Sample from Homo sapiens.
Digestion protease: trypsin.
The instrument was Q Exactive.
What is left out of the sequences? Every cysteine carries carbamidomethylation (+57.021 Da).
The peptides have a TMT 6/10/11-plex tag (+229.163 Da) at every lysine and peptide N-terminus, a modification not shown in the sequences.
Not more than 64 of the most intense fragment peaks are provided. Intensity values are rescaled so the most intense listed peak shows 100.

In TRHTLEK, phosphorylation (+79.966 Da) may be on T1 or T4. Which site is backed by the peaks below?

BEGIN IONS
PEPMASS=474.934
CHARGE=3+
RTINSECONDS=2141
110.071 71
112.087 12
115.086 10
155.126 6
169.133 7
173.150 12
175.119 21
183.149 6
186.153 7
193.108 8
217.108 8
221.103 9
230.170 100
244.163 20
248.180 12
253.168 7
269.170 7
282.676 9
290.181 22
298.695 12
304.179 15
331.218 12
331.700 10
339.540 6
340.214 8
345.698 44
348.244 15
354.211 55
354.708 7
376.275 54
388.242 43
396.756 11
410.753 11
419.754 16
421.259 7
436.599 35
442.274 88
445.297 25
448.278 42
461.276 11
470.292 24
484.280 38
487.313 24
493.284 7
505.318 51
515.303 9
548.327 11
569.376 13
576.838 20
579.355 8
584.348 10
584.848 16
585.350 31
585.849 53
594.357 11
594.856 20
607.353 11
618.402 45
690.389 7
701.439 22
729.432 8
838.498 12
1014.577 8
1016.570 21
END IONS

Supporting ion data: b2²⁺ at 244.163 and b1 at 331.218. Fit: T4, not T1. T4 is the site: TRHT[Phospho]LEK.

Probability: 99%
What each peak is:
imm. H 110.071
imm. R-NH3 112.087
intact tag 230.170
b2²⁺ 244.163
b3-NH3²⁺ 304.179
b1 331.218
b4-H3PO4²⁺ 354.211
y1 376.275
b5-H3PO4²⁺ 410.753
y5-H3PO4²⁺ 419.754
prec-H3PO4³⁺ 442.274
b2-NH3 470.292
y2 505.318
b3-NH3 607.353
y3 618.402
y4-H3PO4 701.439
y5-H3PO4 838.498